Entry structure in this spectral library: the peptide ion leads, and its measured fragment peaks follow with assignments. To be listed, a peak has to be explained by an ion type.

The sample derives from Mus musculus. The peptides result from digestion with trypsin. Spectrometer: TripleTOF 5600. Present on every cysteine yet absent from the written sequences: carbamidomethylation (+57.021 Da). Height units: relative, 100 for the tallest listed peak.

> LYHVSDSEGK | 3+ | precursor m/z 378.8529
110.07 8 H immonium
136.07 5 Y immonium
315.16 8 y3-H2O
333.18 5 y3
361.18 8 y7^2
414.21 12 b3
420.21 22 y4
439.20 8 internal HVSD
502.24 2 y9-H2O^2
513.29 3 b4
535.24 8 y5
604.27 4 y6-H2O
622.27 20 y6
703.33 3 y7-H2O
715.33 4 b6
721.33 31 y7
858.40 17 y8
1004.45 5 y9-NH3
1021.45 48 y9
1134.55 100 p
Assignment confidence: 99%

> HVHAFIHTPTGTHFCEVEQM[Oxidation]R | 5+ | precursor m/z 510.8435
110.07 100 H immonium
209.14 52 a2
237.13 86 b2
258.16 34 y2-CH4SO
290.13 19 y4^2
322.15 24 y2
336.17 19 internal HTP
356.18 73 b3-H2O
450.22 86 y3
472.26 43 b8^2
515.26 72 y4-CH4SO
561.25 77 y4-H2O
562.23 22 y4-NH3
579.26 90 y4
592.31 33 b5
624.97 33 b16^3
641.30 34 internal PTGTHF
678.32 30 y5
705.38 87 b6
726.34 19 y18^3
795.33 16 y13-H2O^2
807.37 24 y6
943.48 19 b8
1050.47 16 y8-CH4SO
Assignment confidence: 99%

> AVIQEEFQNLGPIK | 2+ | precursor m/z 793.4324
414.28 39 y4
527.35 15 y5
541.29 13 b5
641.40 39 y6
642.83 24 y11-H2O^2
769.45 32 y7
817.42 10 b7
916.54 36 y8
945.45 5 b8
1045.57 62 y9
1156.61 18 y10-H2O
1172.60 22 b10
1174.61 100 y10
1229.62 10 b11
1302.65 59 y11
1415.74 21 y12
Assignment confidence: 99%